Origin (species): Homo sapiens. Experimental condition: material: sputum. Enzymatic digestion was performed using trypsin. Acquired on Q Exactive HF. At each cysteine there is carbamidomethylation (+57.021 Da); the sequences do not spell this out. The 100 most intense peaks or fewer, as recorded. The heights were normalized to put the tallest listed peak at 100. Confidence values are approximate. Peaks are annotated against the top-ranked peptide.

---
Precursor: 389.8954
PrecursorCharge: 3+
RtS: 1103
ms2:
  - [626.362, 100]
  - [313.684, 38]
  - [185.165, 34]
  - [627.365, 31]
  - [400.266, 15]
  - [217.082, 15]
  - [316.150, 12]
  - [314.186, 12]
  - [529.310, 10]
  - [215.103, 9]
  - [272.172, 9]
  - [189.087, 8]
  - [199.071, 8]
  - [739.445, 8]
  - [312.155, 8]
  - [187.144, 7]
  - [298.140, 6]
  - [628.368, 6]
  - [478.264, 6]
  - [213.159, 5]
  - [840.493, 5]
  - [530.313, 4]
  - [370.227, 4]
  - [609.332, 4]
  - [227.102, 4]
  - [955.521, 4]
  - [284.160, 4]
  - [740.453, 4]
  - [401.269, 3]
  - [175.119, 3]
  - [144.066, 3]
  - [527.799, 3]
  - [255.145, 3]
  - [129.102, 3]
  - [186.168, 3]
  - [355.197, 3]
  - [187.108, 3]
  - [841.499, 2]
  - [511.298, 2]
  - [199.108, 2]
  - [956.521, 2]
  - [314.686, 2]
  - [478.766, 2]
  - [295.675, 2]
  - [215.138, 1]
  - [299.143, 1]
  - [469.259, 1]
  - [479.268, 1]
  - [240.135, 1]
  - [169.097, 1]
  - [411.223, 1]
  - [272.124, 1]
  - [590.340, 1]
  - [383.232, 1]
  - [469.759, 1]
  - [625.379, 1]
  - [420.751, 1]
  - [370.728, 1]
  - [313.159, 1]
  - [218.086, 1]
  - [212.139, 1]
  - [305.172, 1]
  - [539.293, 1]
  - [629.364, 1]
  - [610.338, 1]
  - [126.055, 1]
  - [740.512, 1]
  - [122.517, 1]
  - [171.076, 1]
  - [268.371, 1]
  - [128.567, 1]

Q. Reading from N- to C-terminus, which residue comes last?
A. R (arginine).

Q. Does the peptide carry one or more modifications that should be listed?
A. Yes. What should be reported: deamidation on Q7.

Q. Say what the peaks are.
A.
| m/z | ion |
|---|---|
| 626.362 | y5 |
| 313.684 | y5++ |
| 185.165 | a2 |
| 627.365 | y5 13C |
| 400.266 | y3 |
| 217.082 | internal DT |
| 316.150 | internal VDT |
| 314.186 | y5++ 13C |
| 529.310 | y4 |
| 215.103 | internal VD |
| 272.172 | y2 |
| 189.087 | internal DT-CO |
| 199.071 | internal DT-H2O |
| 739.445 | y6 |
| 187.144 | internal TL-CO |
| 298.140 | internal VDT-H2O |
| 628.368 | y5 13C2 |
| 478.264 | y8++ |
| 213.159 | b2 |
| 840.493 | y7 |
| 530.313 | y4 13C |
| 370.227 | y6++ |
| 609.332 | y5-NH3 |
| 227.102 | internal PQ[Deamidated] |
| 955.521 | y8 |
| 740.453 | y6 13C |
| 401.269 | y3 13C |
| 175.119 | y1 |
| 527.799 | y9++ |
| 255.145 | y2-NH3 |
| 186.168 | a2 13C |
| 355.197 | internal PQ[Deamidated]K |
| 187.108 | internal VD-CO |
| 841.499 | y7 13C |
| 511.298 | y4-H2O |
| 199.108 | internal PQ[Deamidated]-CO |
| 956.521 | y8 13C |
| 314.686 | y5++ 13C2 |
| 478.766 | y8++ 13C |
| 215.138 | internal TL |
| 299.143 | internal VDT-H2O 13C |
| 469.259 | y8-H2O++ |
| 479.268 | y8++ 13C2 |
| 411.223 | b4-H2O |
| 469.759 | y8-H2O++ 13C |
| 420.751 | y7++ |
| 370.728 | y6++ 13C |
| 218.086 | internal DT 13C |
| 305.172 | y5-NH3++ |
| 610.338 | y5-NH3 13C |

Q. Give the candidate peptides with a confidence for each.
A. LVDTLPQ[Deamidated]KPR - almost certain

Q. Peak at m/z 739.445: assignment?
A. That peak, m/z 739.445, is y6: the last 6 residues (LPQKPR), charge 1+.